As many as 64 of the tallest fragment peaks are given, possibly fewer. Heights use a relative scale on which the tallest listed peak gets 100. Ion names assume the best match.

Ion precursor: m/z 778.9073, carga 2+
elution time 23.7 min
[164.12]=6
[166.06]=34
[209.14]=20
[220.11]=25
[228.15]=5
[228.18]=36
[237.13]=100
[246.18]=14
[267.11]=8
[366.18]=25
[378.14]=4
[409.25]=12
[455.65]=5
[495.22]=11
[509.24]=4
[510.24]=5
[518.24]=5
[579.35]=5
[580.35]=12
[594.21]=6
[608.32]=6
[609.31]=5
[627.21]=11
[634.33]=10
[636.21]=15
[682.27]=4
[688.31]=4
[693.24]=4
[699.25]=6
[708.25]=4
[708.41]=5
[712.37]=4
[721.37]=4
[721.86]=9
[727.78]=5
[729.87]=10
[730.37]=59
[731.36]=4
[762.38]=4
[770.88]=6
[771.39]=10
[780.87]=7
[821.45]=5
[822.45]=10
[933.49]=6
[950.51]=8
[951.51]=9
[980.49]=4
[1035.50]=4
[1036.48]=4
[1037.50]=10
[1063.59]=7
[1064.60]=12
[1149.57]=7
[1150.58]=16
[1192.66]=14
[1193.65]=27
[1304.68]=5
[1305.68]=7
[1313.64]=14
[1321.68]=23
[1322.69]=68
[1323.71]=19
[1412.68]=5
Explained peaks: a2 = 209.14, b2 = 237.13, y2 = 246.18, b3 = 366.18, y3 = 409.25, b4 = 495.22, b9-H2O 2+ = 509.24, b9 2+ = 518.24, y5 = 579.35, y7 = 821.45, b9 = 1035.50
Peptide matches:
  VHEELQNQGLYVK - 0.99
Mods: none | Calculated monoisotopic mass: 1555.7995 Da | Precursor mass error: +0.4 ppm | Backbone bonds with an ion: 8 of 12 | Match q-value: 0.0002 | Protein's organism: Equus caballus | Stretches of unproven order: V1-H2, L5-Q6, N7-Q8, V12-K13

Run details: The sample was taken from Equus caballus. The digesting enzyme was trypsin. MS instrument: Q Exactive HF | fragmentation: HCD.